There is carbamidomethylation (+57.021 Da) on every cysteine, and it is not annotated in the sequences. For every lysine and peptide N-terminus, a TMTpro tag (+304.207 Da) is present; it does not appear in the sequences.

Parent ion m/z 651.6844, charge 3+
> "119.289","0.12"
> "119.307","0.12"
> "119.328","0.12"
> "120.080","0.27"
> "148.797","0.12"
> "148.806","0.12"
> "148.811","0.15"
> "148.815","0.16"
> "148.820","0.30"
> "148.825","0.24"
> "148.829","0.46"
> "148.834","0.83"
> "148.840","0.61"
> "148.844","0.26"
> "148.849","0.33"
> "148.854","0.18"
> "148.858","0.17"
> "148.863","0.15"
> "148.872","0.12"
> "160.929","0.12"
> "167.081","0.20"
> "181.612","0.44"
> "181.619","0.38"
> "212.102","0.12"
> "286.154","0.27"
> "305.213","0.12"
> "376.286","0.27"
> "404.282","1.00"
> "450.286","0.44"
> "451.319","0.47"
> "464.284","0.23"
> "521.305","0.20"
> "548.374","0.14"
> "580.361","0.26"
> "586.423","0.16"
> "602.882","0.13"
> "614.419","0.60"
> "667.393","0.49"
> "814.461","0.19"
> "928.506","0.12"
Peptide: VPLFS[Phospho]PNFSEK
Confidence: secure, 99%
Elemental formula: C76[13C]14H140N15[15N]4O26P
Theoretical neutral mass: 1952.0306 Da
Bond coverage: 7 of 10
Observed mass: 1952.031 Da
Residues whose order the peaks leave open: P2-L3, F4-P6
Annotation: immonium F (120.080); cleaved tag (305.213); a(1) (376.286); b(1) (404.282); y(1) (451.319); y(2) (580.361); a(3) (586.423); b(3) (614.419); y(3) (667.393); y(4) (814.461); y(5) (928.506)

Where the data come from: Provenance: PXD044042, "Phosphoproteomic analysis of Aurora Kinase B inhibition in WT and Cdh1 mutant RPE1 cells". The sample comes from Homo sapiens. Sample details: strain: RPE1; material: cells; tmt mix: wild type and Cdh1 mutant, barasertib and untreated. Protease used: trypsin. Mass spectrometer Orbitrap Eclipse, fragmentation HCD.